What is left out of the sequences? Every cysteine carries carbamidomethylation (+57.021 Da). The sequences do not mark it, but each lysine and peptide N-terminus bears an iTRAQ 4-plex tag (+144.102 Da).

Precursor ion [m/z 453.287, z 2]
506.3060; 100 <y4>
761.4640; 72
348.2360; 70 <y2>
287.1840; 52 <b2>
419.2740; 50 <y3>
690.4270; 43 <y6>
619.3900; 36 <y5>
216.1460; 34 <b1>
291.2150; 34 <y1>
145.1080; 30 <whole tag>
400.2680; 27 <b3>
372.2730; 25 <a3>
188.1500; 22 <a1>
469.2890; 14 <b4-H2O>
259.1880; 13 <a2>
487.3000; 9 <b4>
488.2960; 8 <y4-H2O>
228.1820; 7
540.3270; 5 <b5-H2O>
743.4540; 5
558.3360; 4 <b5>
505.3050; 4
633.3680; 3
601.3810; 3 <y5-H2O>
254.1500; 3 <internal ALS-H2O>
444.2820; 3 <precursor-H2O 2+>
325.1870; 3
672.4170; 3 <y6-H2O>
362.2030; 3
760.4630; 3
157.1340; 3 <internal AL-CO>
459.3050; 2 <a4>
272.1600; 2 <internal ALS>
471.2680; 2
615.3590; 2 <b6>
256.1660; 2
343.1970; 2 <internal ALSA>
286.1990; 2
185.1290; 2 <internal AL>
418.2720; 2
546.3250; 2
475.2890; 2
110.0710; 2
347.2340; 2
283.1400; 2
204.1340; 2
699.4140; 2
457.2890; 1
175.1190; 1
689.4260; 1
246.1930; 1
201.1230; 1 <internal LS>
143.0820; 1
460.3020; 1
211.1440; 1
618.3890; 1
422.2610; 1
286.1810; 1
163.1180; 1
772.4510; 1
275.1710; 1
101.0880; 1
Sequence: AALSAGK
Confidence: 99%
Formula: C34[13C]6H72N10[15N]2O11
Backbone bonds with an ion: 6 of 6
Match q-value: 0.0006

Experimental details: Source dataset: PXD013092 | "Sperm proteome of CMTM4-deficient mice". The sample was obtained from Mus musculus. Sample details: material: sperm; itraq mix: Cmtm4 knockout and wild type. The protease here was trypsin. Source instrument: Q Exactive.